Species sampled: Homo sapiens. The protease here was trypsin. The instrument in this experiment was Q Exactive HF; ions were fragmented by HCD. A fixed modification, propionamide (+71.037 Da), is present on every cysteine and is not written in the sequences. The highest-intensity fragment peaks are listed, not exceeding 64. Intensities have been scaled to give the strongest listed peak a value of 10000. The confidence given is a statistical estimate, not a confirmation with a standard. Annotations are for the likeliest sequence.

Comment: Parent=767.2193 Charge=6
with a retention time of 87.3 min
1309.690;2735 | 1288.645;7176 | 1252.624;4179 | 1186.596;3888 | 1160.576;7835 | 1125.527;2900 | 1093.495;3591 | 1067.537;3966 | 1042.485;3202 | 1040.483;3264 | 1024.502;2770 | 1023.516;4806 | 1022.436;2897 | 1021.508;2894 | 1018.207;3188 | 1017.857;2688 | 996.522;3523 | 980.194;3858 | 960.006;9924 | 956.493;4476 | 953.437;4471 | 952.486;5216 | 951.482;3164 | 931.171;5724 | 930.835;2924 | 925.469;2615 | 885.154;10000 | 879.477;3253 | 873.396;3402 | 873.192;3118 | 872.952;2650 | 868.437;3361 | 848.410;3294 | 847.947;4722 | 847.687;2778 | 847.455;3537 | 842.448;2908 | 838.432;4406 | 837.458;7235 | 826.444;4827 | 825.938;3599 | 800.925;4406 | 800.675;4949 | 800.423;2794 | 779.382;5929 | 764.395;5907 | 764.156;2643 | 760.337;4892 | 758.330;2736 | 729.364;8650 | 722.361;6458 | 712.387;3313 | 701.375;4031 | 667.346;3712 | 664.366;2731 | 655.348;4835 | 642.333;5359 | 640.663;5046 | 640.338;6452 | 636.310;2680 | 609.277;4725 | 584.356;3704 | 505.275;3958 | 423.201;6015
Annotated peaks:
505.275	y4
642.333	y5
729.364	y6
842.448	y7
956.493	y8
1160.576	y10
1288.645	y11
701.375	y12^2
826.444	y14^2
664.366	y17^3
885.154	y23^3
930.835	y24^3
1017.857	y26^3
423.201	b4
609.277	b5
722.361	b6
779.382	b7
953.437	b8
636.310	y11-17^2
1022.436	b9-18
1093.495	b10-18
764.395	prec-17^6
931.171	y24^3 iso1
Best hit: DVAHWLGCSATSTFNFHPNVRPVPLELHIQGFNISHTQTR
Confidence: 90%
Mods: only the fixed ones; Theoretical neutral mass: 4597.2826 Da; Error: -2.3 ppm; Intensity explained: 42%; Bonds covered: 18 of 39; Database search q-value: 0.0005; Protein match: U5 small nuclear ribonucleoprotein 200 kDa helicase (SNRNP200, O75643); Residues: 1499-1538; Neutral mass: 4597.272 Da; Stretches of unproven order: D1-H4, S9-F14, N15-F16, P18-V23, P24-E26, L27-H28, G31-F32, T37-R40